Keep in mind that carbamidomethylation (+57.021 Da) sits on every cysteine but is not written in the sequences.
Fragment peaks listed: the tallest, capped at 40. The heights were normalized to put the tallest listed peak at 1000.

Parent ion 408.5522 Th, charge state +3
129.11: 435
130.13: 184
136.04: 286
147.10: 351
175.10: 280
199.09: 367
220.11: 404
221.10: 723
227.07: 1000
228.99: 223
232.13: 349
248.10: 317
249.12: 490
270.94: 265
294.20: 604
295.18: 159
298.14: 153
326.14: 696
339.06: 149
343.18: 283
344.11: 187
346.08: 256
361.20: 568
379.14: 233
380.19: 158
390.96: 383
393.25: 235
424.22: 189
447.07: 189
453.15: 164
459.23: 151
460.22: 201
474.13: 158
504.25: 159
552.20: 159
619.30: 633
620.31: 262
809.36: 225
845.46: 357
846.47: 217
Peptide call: LQHPEPEVFK
Chance of being right: 99%
PTMs: none
Formula: C57H86N14O16
Calculated mass: 1222.6346 Da
Mass error: +0.1 ppm
Matched intensity: 33%
Source protein: MotA/TolQ/ExbB proton channel (Tery_4448, Q10WD9)
Location: 82-91
Protein's organism: Trichodesmium erythraeum
Neutral mass: 1222.635 Da
Fragment assignments: 129.11: y1-18; 147.10: y1; 294.20: y2; 361.20: b3-18; 379.14: b3; 393.25: y3; 459.23: b4-17; 504.25: y4-18; 619.30: y5; 620.31: y5+i; 845.46: y7; 846.47: y7+i

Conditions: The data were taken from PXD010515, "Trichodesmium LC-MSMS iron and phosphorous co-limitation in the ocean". Organism: Trichodesmium erythraeum IMS101. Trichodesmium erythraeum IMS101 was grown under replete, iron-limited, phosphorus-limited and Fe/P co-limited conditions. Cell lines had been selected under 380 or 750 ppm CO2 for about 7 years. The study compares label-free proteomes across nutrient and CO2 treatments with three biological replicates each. Experimental condition: strain: IMS101. Proteolysis was carried out with trypsin. Spectrometer: Orbitrap Fusion. Expect fragment mass errors of up to 0.5 m/z.